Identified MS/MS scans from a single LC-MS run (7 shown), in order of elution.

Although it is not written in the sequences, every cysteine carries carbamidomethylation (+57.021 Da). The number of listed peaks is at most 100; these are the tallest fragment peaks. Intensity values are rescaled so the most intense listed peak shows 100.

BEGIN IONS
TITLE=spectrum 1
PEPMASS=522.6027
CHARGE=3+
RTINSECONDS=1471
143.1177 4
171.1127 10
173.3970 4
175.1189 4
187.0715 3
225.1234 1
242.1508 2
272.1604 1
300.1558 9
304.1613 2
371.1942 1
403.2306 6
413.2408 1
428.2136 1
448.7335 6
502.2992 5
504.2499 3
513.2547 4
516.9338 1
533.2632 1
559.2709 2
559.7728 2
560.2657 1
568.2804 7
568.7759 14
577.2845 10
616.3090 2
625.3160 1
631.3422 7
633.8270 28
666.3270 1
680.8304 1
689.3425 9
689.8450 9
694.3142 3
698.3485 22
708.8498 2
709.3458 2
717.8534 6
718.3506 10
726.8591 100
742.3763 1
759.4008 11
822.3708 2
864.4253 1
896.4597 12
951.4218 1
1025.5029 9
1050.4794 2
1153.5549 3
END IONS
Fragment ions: {"175.1189": "y1+ +R", "304.1613": "y2+ +E", "403.2306": "y3+ +V", "502.2992": "y4+ +V", "631.3422": "y5+ +E", "759.4008": "y6+ +Q", "896.4597": "y7+ +H", "448.7335": "y7++", "1025.5029": "y8+ +E", "513.2547": "y8++", "1153.5549": "y9+ +Q", "577.2845": "y9++", "633.8270": "y10++ +L", "698.3485": "y11++ +E", "726.8591": "y12++ +G", "171.1127": "b2+ +LG", "300.1558": "b3+ +E", "413.2408": "b4+ +L", "742.3763": "y6-NH3+", "504.2499": "y8-H2O++", "568.2804": "y9-H2O++", "568.7759": "y9-NH3++", "625.3160": "y10-NH3++", "689.3425": "y11-H2O++", "717.8534": "y12-H2O++", "718.3506": "y12-NH3++", "143.1177": "a2+", "272.1604": "a3+", "187.0715": "internal-GE", "242.1508": "internal-LQ", "371.1942": "internal-ELQ", "428.2136": "internal-GELQ", "689.8450": "y11-H2O++ 13C"}
Sequence: LGELQEHQEVVER - almost certain
Error: +1.1 ppm; Neutral mass: 1564.786 Da

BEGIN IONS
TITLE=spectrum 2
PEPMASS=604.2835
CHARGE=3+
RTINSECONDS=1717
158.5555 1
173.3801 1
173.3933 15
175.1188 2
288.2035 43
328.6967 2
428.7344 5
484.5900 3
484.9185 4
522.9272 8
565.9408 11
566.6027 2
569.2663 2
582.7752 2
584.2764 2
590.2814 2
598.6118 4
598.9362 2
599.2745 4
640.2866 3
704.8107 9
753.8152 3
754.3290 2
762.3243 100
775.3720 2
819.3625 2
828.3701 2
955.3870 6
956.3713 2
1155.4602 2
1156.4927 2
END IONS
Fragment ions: {"175.1188": "y1+ +R", "288.2035": "y2+ +L", "328.6967": "y5++ +RPD", "428.7344": "y7++ +AE", "522.9272": "y12+++", "565.9408": "y13+++ +E", "955.3870": "b7+", "1155.4602": "b9+ +AE", "704.8107": "b11++ +RP", "762.3243": "b12++ +D", "775.3720": "y12-NH3++", "753.8152": "b12-NH3++", "598.6118": "p-NH3+++"}
Sequence: DEDRYFEAERPDLR - highly likely
Error: +0.3 ppm; Neutral mass: 1809.829 Da

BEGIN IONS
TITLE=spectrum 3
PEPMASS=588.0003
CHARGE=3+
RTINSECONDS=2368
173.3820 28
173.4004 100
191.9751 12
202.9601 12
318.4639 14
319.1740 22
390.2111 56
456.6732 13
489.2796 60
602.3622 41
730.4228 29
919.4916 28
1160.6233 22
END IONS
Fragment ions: {"319.1740": "y3+ +GSR", "390.2111": "y4+ +A", "489.2796": "y5+ +V", "602.3622": "y6+ +L", "730.4228": "y8+ +GA", "919.4916": "b8+"}
Sequence: GKQIYTLDLGALVAGSR - highly likely
Error: +0.3 ppm; Neutral mass: 1760.979 Da

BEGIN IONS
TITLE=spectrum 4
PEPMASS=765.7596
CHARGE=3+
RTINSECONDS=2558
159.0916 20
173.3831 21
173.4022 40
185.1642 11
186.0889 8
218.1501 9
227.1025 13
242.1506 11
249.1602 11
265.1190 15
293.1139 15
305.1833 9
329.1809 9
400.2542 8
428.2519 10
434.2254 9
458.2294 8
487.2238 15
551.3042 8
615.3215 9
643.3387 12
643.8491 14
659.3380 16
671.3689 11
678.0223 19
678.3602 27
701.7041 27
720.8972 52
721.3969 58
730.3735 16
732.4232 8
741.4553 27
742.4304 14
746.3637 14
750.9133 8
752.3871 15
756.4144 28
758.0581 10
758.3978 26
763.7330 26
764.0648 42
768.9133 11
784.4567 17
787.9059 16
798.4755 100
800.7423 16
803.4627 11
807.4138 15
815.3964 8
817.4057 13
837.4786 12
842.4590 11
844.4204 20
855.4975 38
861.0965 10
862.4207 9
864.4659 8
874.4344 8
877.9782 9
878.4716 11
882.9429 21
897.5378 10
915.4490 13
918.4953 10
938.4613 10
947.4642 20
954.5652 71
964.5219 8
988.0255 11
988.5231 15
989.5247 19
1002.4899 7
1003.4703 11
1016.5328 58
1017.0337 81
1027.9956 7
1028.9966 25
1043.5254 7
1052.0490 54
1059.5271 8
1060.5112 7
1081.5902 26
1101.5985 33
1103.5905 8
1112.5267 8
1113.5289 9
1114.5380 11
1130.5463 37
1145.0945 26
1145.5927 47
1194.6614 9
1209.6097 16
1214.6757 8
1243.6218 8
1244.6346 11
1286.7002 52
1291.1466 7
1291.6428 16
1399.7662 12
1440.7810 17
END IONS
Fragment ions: {"218.1501": "y2+ +AK", "741.4553": "y7+", "798.4755": "y8+ +G", "897.5378": "y9+ +V", "954.5652": "y10+ +G", "1101.5985": "y11+ +M[Oxidation]", "551.3042": "y11++", "1214.6757": "y12+ +I", "1440.7810": "y14+ +PE", "720.8972": "y14++", "756.4144": "y15++ +A", "428.2519": "b5+", "671.3689": "b8+ +VSG", "784.4567": "b9+ +L", "855.4975": "b10+ +A", "1081.5902": "b12+ +PE", "1194.6614": "b13+ +I", "837.4786": "b10-H2O+", "185.1642": "a2+", "400.2542": "a5+", "242.1506": "internal-GLA", "329.1809": "internal-SGLA", "487.2238": "internal-PEIM[Oxidation]", "721.3969": "y14++ 13C"}
Sequence: IVGSAVSGLAPEIM[Oxidation]GVGPIEAIAK - highly likely
Error: +0.6 ppm; Neutral mass: 2294.257 Da

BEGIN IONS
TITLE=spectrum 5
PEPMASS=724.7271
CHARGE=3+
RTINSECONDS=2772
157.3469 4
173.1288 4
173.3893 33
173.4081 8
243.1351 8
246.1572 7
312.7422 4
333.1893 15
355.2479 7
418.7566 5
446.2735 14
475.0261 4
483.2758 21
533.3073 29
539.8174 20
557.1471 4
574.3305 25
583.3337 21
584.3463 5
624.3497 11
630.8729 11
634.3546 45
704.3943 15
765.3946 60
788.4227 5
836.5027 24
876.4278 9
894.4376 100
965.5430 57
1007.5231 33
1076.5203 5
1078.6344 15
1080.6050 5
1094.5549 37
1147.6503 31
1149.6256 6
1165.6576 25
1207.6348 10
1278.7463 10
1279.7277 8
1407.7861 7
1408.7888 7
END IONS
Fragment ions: {"246.1572": "y2+ +AR", "333.1893": "y3+ +S", "446.2735": "y4+ +L", "533.3073": "y5+ +S", "634.3546": "y6+ +T", "765.3946": "y7+ +M", "894.4376": "y8+ +E", "1007.5231": "y9+ +I", "1094.5549": "y10+ +S", "1207.6348": "y11+ +L", "355.2479": "b3+ +VVR", "624.3497": "b6+ +PGD", "836.5027": "b8+ +VL", "418.7566": "b8++", "965.5430": "b9+ +E", "483.2758": "b9++", "1078.6344": "b10+ +L", "539.8174": "b10++", "1165.6576": "b11+ +S", "583.3337": "b11++", "1278.7463": "b12+ +I", "1407.7861": "b13+ +E", "704.3943": "b13++", "876.4278": "y8-H2O+", "1147.6503": "b11-H2O+", "574.3305": "b11-H2O++", "630.8729": "b12-H2O++", "243.1351": "internal-LE", "1408.7888": "b13+ 13C"}
Sequence: VVRPGDVLELSIEMTSLSAR - almost certain
Error: -1.2 ppm; Neutral mass: 2171.159 Da

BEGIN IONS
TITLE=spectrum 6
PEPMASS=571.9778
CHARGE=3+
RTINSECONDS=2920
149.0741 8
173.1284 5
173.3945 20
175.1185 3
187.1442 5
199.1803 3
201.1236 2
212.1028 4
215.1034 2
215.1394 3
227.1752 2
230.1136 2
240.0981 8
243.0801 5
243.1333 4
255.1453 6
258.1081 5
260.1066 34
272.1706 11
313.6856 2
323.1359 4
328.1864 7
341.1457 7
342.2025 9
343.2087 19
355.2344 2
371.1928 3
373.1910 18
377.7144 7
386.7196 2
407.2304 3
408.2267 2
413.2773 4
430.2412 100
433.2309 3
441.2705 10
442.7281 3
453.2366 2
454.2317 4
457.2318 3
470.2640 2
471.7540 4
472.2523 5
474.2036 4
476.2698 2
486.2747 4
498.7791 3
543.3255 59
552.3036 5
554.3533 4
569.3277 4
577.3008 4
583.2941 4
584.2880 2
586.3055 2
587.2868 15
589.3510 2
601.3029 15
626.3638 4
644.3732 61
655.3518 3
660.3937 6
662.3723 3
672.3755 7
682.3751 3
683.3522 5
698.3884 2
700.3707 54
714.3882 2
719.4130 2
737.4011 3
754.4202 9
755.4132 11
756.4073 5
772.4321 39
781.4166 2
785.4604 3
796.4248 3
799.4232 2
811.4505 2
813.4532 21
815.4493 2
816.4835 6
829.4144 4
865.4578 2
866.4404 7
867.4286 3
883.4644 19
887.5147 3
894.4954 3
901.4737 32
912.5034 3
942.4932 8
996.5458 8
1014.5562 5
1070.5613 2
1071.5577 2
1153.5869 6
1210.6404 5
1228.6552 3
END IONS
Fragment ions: {"175.1185": "y1+ +R", "272.1706": "y2+ +P", "343.2087": "y3+ +A", "430.2412": "y4+ +S", "543.3255": "y5+ +I", "644.3732": "y6+ +T", "772.4321": "y7+ +Q", "386.7196": "y7++", "901.4737": "y8+ +E", "1014.5562": "y9+ +I", "1228.6552": "y11+ +DV", "260.1066": "b2+ +MQ", "373.1910": "b3+ +I", "486.2747": "b4+ +I", "601.3029": "b5+ +D", "700.3707": "b6+ +V", "813.4532": "b7+ +I", "942.4932": "b8+ +E", "1070.5613": "b9+ +Q", "255.1453": "y2-NH3+", "626.3638": "y6-H2O+", "313.6856": "y6-H2O++", "754.4202": "y7-H2O+", "377.7144": "y7-H2O++", "883.4644": "y8-H2O+", "442.7281": "y8-NH3++", "996.5458": "y9-H2O+", "498.7791": "y9-H2O++", "1210.6404": "y11-H2O+", "662.3723": "y12-H2O++", "243.0801": "b2-NH3+", "583.2941": "b5-H2O+", "796.4248": "b7-NH3+", "1153.5869": "b10-H2O+", "672.3755": "a6+", "785.4604": "a7+", "187.1442": "internal-TI-CO", "199.1803": "internal-II-CO", "212.1028": "internal-QT-H2O", "215.1034": "internal-DV", "215.1394": "internal-TI", "227.1752": "internal-II", "230.1136": "internal-QT", "240.0981": "internal-EQ-H2O", "243.1333": "internal-IE", "258.1081": "internal-EQ", "328.1864": "internal-IDV", "342.2025": "internal-IID", "355.2344": "internal-QII", "371.1928": "internal-IEQ", "441.2705": "internal-IIDV", "457.2318": "internal-DVIE", "470.2640": "internal-QIID", "1071.5577": "b9+ 13C"}
Sequence: MQIIDVIEQTISAPR - almost certain
Error: -0.9 ppm; Neutral mass: 1712.912 Da
Probably co-isolated: SIALAELGAAGVALLSEK (3+), giving b2+ 201.1236, y4+ 476.2698, y6+ 660.3937, y8+ 816.4835, y9+ 887.5147

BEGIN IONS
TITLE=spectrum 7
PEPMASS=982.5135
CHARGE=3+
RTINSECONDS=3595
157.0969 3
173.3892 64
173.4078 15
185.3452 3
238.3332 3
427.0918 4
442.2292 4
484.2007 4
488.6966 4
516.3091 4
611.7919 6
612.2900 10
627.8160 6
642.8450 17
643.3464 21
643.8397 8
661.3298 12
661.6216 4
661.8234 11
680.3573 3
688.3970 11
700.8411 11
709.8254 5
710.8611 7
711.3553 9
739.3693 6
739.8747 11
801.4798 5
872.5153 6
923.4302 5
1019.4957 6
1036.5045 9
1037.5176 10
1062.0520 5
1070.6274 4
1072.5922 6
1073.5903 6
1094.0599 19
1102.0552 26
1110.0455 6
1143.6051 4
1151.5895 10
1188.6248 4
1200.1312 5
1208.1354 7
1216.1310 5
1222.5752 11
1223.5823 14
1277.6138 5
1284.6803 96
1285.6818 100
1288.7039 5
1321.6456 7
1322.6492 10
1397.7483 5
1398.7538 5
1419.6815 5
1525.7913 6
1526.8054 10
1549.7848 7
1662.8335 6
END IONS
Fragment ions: {"516.3091": "y4+", "688.3970": "y6+ +TA", "801.4798": "y7+ +I", "872.5153": "y8+ +A", "1072.5922": "y10+ +AE", "1284.6803": "y12+ +PD", "642.8450": "y12++", "1397.7483": "y13+ +L", "923.4302": "b9+", "1036.5045": "b10+ +I", "1222.5752": "b12+ +GE", "1321.6456": "b13+ +V", "1019.4957": "b10-NH3+", "484.2007": "internal-PDAEA", "643.3464": "y12++ 13C", "1073.5903": "y10+ 13C", "1223.5823": "b12+ 13C", "1285.6818": "y12+ 13C", "1322.6492": "b13+ 13C", "1398.7538": "y13+ 13C"}
Sequence: FTGAGNDFLIGEVVGALPDAEAITALLDR - highly likely
Error: +0.2 ppm; Neutral mass: 2944.519 Da

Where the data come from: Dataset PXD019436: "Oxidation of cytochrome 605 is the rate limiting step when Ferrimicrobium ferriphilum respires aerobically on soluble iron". Sampled organism(s): Ferrimicrobium acidiphilum DSM 19497. Conditions of this sample: run type: fraction series; strain: DSM 19497; material: cells; fraction: basic reverse phase fraction 03. Protein cleavage by trypsin. Instrument used: Orbitrap Fusion. Fragmentation used: HCD.